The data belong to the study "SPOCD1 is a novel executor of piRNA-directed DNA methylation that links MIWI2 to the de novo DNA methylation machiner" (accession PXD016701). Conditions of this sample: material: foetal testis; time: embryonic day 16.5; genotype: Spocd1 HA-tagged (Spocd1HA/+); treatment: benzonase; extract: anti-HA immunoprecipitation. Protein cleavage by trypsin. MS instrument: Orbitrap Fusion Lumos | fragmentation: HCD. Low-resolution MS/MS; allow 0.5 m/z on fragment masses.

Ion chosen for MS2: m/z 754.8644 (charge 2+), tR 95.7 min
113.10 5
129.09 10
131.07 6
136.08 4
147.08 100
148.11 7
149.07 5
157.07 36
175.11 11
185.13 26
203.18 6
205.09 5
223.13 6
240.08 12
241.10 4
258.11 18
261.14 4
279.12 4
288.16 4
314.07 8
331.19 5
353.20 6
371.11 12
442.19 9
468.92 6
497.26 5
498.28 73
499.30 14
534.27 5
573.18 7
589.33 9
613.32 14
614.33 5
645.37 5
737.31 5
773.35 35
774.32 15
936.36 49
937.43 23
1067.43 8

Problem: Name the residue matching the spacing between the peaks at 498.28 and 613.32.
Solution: It works out to 115.04, which fits aspartate (D) (residue mass 115.03).

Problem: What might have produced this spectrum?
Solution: AIEQMYC(cam)DPLLR (prob. 0.99)

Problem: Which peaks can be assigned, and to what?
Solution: 136.08 (immonium Y) | 157.07 (a2+ or y1-H2O+) | 175.11 (y1+) | 185.13 (b2+) | 288.16 (y2+) | 314.07 (b3+) | 442.19 (b4+) | 468.92 (y7++) | 498.28 (y4+) | 499.30 (y4+ iso1) | 534.27 (y8++) | 573.18 (b5+) | 589.33 (y9-H2O++) | 613.32 (y5+) | 614.33 (y5+ iso1) | 773.35 (y6+) | 774.32 (y6+ iso1) | 936.36 (y7+) | 937.43 (y7+ iso1) | 1067.43 (y8+)

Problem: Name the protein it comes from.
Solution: Ubiquitin carboxyl-terminal hydrolase 28 (Usp28, Q5I043), residues 574 to 585.

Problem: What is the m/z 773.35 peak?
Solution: m/z 773.35, ion y6+, the last 6 residues (CDPLLR), charge 1+.

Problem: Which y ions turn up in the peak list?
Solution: y1, y2, y4, y5, y6, y7 and y8.

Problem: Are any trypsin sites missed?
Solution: None.